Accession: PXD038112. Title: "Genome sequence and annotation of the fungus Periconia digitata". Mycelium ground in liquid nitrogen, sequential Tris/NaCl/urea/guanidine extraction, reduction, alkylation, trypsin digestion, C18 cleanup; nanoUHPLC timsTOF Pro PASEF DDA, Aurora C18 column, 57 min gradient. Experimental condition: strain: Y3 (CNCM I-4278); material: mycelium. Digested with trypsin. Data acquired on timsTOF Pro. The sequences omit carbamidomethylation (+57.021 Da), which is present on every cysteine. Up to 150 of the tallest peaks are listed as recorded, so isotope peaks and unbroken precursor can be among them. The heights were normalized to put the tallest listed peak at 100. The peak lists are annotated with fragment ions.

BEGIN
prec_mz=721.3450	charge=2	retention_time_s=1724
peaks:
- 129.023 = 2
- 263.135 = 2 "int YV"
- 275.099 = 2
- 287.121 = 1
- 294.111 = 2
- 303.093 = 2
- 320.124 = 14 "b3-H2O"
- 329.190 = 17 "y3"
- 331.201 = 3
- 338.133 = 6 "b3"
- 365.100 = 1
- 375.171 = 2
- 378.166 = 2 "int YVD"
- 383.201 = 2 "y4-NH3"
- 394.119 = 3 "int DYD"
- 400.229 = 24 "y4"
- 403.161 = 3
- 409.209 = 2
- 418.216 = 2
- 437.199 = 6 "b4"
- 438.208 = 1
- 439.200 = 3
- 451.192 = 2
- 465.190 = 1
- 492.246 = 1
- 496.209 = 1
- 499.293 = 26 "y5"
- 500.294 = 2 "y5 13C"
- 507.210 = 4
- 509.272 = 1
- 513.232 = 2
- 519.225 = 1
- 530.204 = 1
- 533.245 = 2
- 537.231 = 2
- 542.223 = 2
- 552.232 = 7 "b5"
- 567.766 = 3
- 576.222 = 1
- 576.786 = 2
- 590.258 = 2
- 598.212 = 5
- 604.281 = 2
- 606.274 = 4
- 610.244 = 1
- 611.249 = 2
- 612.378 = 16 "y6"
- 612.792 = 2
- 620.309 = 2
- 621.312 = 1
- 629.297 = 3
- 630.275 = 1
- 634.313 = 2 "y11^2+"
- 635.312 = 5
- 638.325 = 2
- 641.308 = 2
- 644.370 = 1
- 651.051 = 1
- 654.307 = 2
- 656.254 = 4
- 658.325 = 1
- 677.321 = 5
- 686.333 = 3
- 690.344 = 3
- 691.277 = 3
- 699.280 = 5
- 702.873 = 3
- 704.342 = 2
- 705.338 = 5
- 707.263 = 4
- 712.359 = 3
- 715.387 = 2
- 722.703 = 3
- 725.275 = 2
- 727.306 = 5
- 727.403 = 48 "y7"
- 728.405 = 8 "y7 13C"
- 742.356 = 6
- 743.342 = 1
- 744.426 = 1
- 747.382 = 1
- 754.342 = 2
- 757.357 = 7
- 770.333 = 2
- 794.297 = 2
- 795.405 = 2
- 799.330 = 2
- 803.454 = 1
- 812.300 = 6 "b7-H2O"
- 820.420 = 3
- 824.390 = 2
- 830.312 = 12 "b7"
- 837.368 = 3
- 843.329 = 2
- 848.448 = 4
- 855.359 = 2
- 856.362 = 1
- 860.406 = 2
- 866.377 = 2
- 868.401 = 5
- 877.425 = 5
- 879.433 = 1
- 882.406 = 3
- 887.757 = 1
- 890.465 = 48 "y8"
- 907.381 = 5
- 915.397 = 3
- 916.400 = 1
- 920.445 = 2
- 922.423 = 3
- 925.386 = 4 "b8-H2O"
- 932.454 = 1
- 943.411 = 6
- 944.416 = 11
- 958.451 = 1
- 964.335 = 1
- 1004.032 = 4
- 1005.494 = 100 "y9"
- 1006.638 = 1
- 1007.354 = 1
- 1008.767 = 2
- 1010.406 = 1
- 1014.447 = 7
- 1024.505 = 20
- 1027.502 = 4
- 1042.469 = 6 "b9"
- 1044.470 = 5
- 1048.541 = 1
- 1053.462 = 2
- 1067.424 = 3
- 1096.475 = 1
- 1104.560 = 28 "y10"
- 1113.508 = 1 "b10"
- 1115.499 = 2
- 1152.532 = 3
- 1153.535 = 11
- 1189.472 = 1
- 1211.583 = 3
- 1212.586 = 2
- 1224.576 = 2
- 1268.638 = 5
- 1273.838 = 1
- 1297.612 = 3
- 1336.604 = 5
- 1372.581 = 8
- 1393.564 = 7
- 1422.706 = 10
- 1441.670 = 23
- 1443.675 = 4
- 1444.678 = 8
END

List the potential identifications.
SSYVDYDLVAPGR (99%)